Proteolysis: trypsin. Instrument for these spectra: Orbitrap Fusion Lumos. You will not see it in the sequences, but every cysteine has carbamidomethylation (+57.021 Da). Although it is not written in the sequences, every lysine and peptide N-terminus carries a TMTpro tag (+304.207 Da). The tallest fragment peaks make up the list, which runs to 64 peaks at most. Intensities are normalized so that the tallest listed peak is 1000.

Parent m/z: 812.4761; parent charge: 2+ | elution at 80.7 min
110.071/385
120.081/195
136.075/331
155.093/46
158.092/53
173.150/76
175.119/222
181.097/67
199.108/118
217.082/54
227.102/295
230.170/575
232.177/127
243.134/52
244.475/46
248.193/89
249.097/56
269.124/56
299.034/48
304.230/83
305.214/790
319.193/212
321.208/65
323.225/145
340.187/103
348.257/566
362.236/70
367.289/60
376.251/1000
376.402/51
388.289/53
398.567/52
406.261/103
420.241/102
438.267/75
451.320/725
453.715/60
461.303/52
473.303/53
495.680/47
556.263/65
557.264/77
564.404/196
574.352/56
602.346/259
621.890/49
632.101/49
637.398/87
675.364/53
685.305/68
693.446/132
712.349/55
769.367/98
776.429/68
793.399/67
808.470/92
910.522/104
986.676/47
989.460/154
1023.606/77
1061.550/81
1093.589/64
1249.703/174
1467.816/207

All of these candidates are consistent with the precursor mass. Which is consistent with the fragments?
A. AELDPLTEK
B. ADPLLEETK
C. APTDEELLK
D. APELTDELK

D, which is APELTDELK. Matching the b and y ions to the spectrum gives 2 for A, 2 for B, 5 for C and 7 for D.

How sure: 99%
Assignments: cleaved tag = 305.21, int(PEL) = 340.19, a1 = 348.26, b1 = 376.25, y1 = 451.32, b2 = 473.30, int(PELTD) = 556.26, y2 = 564.40, a3 = 574.35, b3 = 602.35, int(PELTDE) = 685.31, y3 = 693.45, y4 = 808.47